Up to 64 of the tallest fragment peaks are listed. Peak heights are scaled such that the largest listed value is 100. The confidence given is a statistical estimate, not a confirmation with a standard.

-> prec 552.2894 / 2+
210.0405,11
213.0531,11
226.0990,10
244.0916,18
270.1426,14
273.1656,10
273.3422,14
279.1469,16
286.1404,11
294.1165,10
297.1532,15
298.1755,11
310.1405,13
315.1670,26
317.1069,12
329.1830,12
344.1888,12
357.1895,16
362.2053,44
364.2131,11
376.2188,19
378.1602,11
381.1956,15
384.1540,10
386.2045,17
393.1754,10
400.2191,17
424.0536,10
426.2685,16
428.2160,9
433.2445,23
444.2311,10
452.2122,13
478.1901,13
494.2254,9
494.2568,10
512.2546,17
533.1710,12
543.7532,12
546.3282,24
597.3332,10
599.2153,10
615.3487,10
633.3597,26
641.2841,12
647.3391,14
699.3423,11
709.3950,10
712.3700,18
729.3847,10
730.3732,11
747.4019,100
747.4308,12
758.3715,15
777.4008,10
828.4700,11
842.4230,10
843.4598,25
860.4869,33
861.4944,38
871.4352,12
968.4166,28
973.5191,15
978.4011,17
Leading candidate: DQLNSLASQK, 0.99
Mods: none | Theoretical neutral mass: 1102.5619 Da | Intensity explained: 38% | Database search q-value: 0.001 | Precursor neutral mass: 1102.564 Da | Residues whose order the peaks leave open: D1-Q2, S8-K10
Fragment annotation: 244.0916 is b2, 315.1670 is LNS internal, 329.1830 is a3, 362.2053 is y3, 386.2045 is NSLA internal, 400.2191 is LASQ internal, 433.2445 is y4, 546.3282 is y5, 615.3487 is y6-H2O, 633.3597 is y6, 729.3847 is y7-H2O, 730.3732 is y7-NH3, 747.4019 is y7, 843.4598 is y8-NH3, 860.4869 is y8

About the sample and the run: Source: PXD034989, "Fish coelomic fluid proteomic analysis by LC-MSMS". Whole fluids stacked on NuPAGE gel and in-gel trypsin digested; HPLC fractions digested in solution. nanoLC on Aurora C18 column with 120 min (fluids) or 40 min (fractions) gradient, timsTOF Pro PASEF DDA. Digestion of the proteins employed trypsin. Spectrometer: timsTOF Pro.